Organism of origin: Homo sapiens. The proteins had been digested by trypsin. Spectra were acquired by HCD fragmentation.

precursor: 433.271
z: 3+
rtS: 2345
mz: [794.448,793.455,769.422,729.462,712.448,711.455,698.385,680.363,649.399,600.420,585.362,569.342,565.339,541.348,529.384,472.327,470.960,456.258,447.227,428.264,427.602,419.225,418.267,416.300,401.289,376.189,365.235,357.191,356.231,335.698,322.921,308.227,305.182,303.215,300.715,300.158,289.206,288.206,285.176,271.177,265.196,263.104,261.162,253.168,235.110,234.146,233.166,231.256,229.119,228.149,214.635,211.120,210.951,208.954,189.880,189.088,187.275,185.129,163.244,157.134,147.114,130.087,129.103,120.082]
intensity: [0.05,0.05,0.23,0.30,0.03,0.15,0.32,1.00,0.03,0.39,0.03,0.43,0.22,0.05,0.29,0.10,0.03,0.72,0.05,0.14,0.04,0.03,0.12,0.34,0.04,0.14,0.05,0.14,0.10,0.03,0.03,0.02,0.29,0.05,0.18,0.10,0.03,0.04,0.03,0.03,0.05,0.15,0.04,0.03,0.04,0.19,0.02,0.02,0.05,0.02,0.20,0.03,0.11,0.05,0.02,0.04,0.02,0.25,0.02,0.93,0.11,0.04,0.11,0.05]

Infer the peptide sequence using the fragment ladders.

Precursor m/z = 433.271, charge = 3+, neutral mass = 1296.791 Da.

In the y series, reading runs from the C-terminus and begins at water plus a proton (19.018):
y1 147.114: +128.096 = K
y2 303.215: +156.101 = R
y3 416.300: +113.085 = L/I
y4 529.384: +113.084 = L/I
y5 600.420: +71.036 = A
y6 729.462: +129.042 = E
MH+ exceeds the last y ion by 568.34, corresponding to residues not identified by this step

b fragments, read from the N-terminus, starting with one proton (1.007):
b2 228.149: +227.142 = perhaps A + R, or L/I + N, or Q + V (order unknown)
b3 357.191: +129.042 = E
b4 456.258: +99.067 = V
b5 569.342: +113.084 = L/I
b6 698.385: +129.043 = E
b7 769.422: +71.037 = A

From these steps alone: <227.142>EVLEALLRK. L = Leu or Ile.

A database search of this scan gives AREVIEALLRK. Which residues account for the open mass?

227.142: AR, 227.138 by calculation
Peptide mass: 1296.788 Da (calculated).

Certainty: secure
Peak identities:
  147.114 y1+ +K
  303.215 y2+ +R
  416.300 y3+ +L
  529.384 y4+ +L
  265.196 y4++
  600.420 y5+ +A
  300.715 y5++
  729.462 y6+ +E
  365.235 y6++
  228.149 b2+ +AR
  357.191 b3+ +E
  456.258 b4+ +V
  569.342 b5+ +I
  285.176 b5++
  698.385 b6+ +E
  769.422 b7+ +A
  129.103 y1-H2O+
  130.087 y1-NH3+
  711.455 y6-H2O+
  356.231 y6-H2O++
  211.120 b2-NH3+
  428.264 a4+
  541.348 a5+
  649.399 prec++
  157.134 AL-CO internal
  185.129 AL internal
  229.119 EV internal